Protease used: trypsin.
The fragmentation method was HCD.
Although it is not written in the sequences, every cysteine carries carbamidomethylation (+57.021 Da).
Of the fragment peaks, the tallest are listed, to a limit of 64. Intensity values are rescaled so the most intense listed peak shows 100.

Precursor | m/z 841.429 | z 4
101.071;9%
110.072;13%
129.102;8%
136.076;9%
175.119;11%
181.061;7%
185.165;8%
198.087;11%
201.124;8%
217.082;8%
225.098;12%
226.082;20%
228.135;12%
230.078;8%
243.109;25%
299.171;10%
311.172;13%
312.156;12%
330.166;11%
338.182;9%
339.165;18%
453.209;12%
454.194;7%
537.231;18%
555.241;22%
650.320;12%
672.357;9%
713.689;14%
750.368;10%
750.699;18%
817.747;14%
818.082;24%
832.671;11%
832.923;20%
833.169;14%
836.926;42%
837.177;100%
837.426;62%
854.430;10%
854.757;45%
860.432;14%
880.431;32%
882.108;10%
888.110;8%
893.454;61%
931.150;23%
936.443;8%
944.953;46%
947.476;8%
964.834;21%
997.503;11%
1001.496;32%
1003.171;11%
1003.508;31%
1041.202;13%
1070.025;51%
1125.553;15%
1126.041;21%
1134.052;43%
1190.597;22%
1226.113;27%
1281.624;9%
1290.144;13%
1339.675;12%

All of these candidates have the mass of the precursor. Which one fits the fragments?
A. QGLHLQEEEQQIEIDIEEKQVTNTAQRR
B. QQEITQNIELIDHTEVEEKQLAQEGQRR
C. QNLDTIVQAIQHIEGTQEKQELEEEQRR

C, peptide QNLDTIVQAIQHIEGTQEKQELEEEQRR.

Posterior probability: 0.99
Matched peaks:
mz,ion
101.07,a1
110.07,immonium H
175.12,y1
217.08,DT internal
225.10,b2-H2O
226.08,b2-NH3
228.14,NL internal
243.11,b2
299.17,VQA internal
312.16,LDT-H2O internal
330.17,LDT internal
338.18,b3-H2O
339.17,b3-NH3
453.21,b4-H2O
454.19,b4-NH3
555.24,b5-NH3
672.36,b12-H2O++
713.69,y17+++
817.75,y20+++
818.08,y20+++ isotope
836.93,precursor-H2O++++
837.18,precursor-NH3++++
837.43,precursor-NH3++++ isotope
860.43,y21+++
880.43,y14++
893.45,y22+++
931.15,y23+++
936.44,y15-NH3++
944.95,y15++
964.83,y24+++
1001.50,y16++
1003.17,y25+++
1003.51,y25+++ isotope
1070.03,y17++
1134.05,y18++
1190.60,y19++
1226.11,y20++
1281.62,y21-NH3++
1290.14,y21++
1339.68,y22++